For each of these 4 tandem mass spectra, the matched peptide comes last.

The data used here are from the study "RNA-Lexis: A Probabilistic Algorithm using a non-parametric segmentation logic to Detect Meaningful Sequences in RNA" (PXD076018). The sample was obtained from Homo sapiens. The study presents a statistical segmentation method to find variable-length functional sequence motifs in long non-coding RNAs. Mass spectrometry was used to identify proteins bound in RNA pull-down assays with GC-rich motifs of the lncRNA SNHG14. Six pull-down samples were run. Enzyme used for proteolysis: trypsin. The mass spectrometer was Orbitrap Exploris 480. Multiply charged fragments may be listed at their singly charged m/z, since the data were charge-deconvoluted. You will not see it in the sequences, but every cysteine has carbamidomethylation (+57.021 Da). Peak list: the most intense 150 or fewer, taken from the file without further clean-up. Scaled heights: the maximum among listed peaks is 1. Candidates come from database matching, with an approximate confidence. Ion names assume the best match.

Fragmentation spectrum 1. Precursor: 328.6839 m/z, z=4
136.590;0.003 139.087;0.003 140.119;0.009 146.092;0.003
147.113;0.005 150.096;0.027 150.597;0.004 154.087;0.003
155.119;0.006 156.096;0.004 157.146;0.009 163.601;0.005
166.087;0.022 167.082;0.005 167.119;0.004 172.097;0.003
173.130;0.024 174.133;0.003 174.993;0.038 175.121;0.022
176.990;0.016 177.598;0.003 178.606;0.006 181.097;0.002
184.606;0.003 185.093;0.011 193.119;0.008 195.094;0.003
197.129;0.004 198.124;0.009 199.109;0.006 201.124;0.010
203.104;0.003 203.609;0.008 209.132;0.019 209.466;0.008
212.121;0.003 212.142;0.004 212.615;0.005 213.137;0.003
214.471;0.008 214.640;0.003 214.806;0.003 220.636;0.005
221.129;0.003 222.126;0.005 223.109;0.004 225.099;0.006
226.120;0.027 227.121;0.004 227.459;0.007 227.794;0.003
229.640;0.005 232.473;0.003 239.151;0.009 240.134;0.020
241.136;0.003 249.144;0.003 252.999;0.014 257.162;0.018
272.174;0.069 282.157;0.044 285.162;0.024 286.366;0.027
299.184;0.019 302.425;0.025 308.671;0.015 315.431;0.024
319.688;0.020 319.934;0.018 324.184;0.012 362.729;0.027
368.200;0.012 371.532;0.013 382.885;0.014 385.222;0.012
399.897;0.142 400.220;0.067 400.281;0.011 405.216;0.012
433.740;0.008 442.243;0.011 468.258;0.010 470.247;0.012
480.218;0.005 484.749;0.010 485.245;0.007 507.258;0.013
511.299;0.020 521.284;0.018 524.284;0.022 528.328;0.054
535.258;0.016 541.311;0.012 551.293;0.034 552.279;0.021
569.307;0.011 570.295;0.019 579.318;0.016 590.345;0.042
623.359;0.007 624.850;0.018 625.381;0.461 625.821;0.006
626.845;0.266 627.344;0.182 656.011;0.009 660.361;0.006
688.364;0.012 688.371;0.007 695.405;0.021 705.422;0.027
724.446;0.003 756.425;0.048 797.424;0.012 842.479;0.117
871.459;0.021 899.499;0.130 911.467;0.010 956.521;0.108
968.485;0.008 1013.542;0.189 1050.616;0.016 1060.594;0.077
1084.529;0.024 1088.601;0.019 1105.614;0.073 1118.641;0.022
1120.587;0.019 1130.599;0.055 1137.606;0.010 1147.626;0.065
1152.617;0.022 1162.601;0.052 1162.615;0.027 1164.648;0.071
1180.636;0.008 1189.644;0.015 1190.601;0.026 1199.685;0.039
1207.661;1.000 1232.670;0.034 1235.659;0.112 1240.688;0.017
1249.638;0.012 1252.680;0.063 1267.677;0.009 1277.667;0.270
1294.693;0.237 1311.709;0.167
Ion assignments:
175.121 → y1
272.174 → y2
136.590 → y2^2+
1013.542 → y10
1240.688 → y12
299.184 → b3
150.096 → b3^2+
257.162 → b5^2+
1137.606 → b12
569.307 → b12^2+
282.157 → b3-17
1120.587 → b12-17
324.184 → precursor-18^4+
150.597 → b3^2+ iso1
Sequences that fit:
1. ARATLSAAPSNPR | highly likely, 90%
Monoisotopic mass: 1310.7055 Da
Error: +0.8 ppm
Source protein: C-X-C motif chemokine 2 (CXCL2, P19875)
Residues: 2-14
Protein's organism: Homo sapiens
Measured neutral mass: 1310.706 Da
Residues whose order the peaks leave open: R2-A3, T4-L5, S6-N11

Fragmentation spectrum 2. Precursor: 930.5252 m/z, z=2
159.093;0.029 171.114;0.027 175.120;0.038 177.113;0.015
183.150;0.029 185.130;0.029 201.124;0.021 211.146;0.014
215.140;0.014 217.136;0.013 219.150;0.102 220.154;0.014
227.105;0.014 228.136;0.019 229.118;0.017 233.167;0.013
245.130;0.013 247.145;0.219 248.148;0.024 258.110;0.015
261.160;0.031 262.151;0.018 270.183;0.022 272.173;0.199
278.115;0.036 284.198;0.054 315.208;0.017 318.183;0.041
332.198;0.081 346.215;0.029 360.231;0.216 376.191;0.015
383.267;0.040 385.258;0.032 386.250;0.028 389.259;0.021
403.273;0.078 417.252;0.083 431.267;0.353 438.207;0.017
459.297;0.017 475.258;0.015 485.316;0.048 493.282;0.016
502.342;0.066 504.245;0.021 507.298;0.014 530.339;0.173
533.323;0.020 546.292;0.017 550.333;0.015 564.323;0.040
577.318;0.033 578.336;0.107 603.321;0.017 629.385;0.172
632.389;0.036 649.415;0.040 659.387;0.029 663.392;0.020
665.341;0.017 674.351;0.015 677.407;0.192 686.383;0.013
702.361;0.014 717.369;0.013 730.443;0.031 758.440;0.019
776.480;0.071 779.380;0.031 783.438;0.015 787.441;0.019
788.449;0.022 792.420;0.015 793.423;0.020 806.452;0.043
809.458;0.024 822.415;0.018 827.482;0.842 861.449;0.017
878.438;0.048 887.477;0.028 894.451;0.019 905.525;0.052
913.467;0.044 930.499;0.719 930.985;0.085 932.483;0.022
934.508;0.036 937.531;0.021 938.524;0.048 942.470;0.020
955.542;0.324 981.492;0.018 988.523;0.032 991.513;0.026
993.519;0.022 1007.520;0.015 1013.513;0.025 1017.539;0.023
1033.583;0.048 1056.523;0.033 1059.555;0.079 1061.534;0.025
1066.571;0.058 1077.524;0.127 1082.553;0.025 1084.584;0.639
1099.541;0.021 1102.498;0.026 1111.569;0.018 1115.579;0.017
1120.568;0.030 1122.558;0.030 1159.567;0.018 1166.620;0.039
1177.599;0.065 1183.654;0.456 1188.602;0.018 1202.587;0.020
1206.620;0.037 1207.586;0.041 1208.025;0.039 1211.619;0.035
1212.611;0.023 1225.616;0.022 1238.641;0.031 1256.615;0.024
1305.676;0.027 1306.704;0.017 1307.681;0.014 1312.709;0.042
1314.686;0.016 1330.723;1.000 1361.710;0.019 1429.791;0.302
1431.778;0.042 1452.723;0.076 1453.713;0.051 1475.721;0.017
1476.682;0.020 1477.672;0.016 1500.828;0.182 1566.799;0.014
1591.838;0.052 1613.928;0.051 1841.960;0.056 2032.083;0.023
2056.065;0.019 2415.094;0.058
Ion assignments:
175.120 → y1
272.173 → y2
385.258 → y3
629.385 → y5
827.482 → y7
955.542 → y8
1084.584 → y9
1183.654 → y10
1330.723 → y11
1429.791 → y12
1500.828 → y13
1613.928 → y14
247.145 → b2
360.231 → b3
431.267 → b4
530.339 → b5
677.407 → b6
776.480 → b7
905.525 → b8
1033.583 → b9
937.531 → y8-18
938.524 → y8-17
1066.571 → y9-18
1166.620 → y10-17
1312.709 → y11-18
219.150 → a2
403.273 → a4
502.342 → a5
649.415 → a6
171.114 → AV internal
183.150 → LP-28 internal
185.130 → LA internal
201.124 → VE-28 internal
211.146 → LP internal
217.136 → PF-28 internal
229.118 → VE internal
233.167 → FL-28 internal
245.130 → PF internal
258.110 → EQ internal
261.160 → FL internal
284.198 → LAV internal
318.183 → AVF internal
332.198 → FLA internal
346.215 → VFV internal
376.191 → FVE internal
417.252 → AVFV internal
475.258 → VFVE internal
504.245 → FVEQ internal
220.154 → a2 iso1
248.148 → b2 iso1
Sequences that fit:
1. VFLAVFVEQPTPFLPR | almost certain, 99%
Monoisotopic mass: 1859.0345 Da
Error: +0.7 ppm
Source protein: Multifunctional procollagen lysine hydroxylase and glycosyltransferase LH3 (PLOD3, O60568)
Residues: 298-313
Protein's organism: Homo sapiens
Measured neutral mass: 1859.036 Da
Residues whose order the peaks leave open: V1-F2, P10-T11, P12-F13

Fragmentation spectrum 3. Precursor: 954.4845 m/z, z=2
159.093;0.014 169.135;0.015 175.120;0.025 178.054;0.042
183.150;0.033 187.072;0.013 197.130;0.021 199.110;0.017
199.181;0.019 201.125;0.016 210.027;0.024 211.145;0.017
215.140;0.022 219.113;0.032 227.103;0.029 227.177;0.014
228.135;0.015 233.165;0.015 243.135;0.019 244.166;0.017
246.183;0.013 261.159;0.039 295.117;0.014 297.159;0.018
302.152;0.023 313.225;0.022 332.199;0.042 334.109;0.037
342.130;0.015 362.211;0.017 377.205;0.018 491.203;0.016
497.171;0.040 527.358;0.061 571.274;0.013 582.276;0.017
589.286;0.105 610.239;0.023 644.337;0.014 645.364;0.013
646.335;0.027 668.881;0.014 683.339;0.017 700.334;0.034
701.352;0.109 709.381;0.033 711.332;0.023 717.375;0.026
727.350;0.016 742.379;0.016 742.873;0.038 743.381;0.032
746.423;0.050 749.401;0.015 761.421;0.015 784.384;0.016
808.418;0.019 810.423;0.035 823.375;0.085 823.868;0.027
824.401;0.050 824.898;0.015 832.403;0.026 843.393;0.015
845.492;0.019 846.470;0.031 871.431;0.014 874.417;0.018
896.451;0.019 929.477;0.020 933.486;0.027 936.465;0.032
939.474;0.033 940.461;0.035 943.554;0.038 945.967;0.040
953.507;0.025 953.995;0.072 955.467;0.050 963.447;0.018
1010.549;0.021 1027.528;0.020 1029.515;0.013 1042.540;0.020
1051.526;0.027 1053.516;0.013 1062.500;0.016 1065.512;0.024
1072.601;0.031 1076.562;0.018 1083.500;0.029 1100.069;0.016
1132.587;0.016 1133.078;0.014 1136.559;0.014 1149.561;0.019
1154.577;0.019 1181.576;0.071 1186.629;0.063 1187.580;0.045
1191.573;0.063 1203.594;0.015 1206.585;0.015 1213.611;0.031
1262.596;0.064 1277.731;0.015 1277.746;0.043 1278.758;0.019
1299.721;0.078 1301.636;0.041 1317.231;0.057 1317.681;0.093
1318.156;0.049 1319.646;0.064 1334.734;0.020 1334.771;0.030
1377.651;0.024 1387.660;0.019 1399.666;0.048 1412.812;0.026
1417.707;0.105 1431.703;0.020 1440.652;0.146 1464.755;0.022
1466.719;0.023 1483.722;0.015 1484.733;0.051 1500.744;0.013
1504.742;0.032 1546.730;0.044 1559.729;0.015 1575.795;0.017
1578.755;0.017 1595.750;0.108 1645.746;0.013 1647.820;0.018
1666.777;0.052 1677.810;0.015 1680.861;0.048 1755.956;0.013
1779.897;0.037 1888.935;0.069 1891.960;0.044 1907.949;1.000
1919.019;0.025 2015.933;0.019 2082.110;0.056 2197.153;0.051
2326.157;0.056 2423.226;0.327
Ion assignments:
261.159 → y2
846.470 → y7
933.486 → y8
1595.750 → y13
1666.777 → y14
1779.897 → y15
313.225 → b3
1062.500 → b9
1387.660 → b12
1500.744 → b13
1647.820 → b14
824.401 → b14^2+
571.274 → b10-18^2+
1483.722 → b13-17
945.967 → precursor-17^2+
824.898 → b14^2+ iso1
Sequences that fit:
1. KLAPEECFSPLDLFNK | highly likely, 90%
Monoisotopic mass: 1906.9499 Da
Error: +2.4 ppm
Source protein: RNA/RNP complex-1-interacting phosphatase (DUSP11, O75319)
Residues: 64-79
Protein's organism: Homo sapiens
Measured neutral mass: 1906.954 Da
Residues whose order the peaks leave open: P4-F8, P10-D12, N15-K16

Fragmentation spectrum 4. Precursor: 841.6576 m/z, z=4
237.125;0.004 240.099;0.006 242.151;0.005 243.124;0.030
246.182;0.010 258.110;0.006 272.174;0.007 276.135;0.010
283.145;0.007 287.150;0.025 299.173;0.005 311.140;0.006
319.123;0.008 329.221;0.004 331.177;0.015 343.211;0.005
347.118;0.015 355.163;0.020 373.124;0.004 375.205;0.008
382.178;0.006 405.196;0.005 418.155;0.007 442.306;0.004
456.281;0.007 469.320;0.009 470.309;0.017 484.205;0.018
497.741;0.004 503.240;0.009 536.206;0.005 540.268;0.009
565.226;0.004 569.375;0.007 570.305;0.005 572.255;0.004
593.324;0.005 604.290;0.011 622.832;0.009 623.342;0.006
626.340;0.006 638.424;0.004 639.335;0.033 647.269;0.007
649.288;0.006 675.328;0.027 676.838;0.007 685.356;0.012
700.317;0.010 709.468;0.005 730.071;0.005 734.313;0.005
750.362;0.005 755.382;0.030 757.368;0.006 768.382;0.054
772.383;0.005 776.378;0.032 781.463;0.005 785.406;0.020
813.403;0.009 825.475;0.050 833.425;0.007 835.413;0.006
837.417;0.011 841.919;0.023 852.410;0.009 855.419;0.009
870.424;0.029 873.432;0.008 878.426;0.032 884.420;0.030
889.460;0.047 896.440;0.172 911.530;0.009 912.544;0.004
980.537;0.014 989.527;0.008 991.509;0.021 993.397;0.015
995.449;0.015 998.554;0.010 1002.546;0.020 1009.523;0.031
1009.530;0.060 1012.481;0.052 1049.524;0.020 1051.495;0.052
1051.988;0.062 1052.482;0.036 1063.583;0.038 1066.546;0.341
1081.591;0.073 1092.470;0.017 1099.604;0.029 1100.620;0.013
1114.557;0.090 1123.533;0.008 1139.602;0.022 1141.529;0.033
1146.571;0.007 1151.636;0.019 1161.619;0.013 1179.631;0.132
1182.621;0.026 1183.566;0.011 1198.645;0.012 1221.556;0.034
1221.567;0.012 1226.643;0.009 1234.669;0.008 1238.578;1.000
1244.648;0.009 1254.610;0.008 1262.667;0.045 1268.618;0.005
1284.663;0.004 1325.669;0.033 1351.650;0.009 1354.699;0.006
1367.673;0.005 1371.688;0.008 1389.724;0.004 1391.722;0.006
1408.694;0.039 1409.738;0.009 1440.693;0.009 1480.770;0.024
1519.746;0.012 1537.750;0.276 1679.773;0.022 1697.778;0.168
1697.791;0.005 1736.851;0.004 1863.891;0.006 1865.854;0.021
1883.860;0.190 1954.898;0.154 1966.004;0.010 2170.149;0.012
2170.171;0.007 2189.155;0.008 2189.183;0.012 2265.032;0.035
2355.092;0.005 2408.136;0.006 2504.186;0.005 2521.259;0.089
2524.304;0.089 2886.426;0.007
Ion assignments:
272.174 → y2
343.211 → y3
503.240 → y4
604.290 → y5
675.328 → y6
776.378 → y7
889.460 → y8
1002.546 → y9
1139.602 → y10
570.305 → y10^2+
1325.669 → y12
1440.693 → y13
1537.750 → y14
1697.778 → y15
1883.860 → y16
1954.898 → y17
1051.495 → y18^2+
2265.032 → y19
442.306 → b4
638.424 → b6
709.468 → b7
911.530 → b9
998.554 → b10
1099.604 → b11
1262.667 → b12
1409.738 → b13
1480.770 → b14
1519.746 → y14-18
1679.773 → y15-18
1865.854 → y16-18
980.537 → b10-18
1081.591 → b11-18
1244.648 → b12-18
622.832 → b12-18^2+
1391.722 → b13-18
1234.669 → a12
329.221 → ISK internal
382.178 → YFA internal
405.196 → FAW internal
418.155 → AWC internal
565.226 → FAWC internal
1051.988 → y18^2+ iso1
1052.482 → y18^2+ iso2
Sequences that fit:
1. LISKPVASDSTYFAWCPDGEHILTATCAPR | highly likely, 90%
Monoisotopic mass: 3362.6064 Da
Error: -1.5 ppm
Source protein: Eukaryotic translation initiation factor 2A (EIF2A, Q9BY44)
Residues: 351-380
Protein's organism: Homo sapiens
Measured neutral mass: 3362.601 Da
Residues whose order the peaks leave open: L1-K4, P5-V6, S8-D9, G19-E20, P29-R30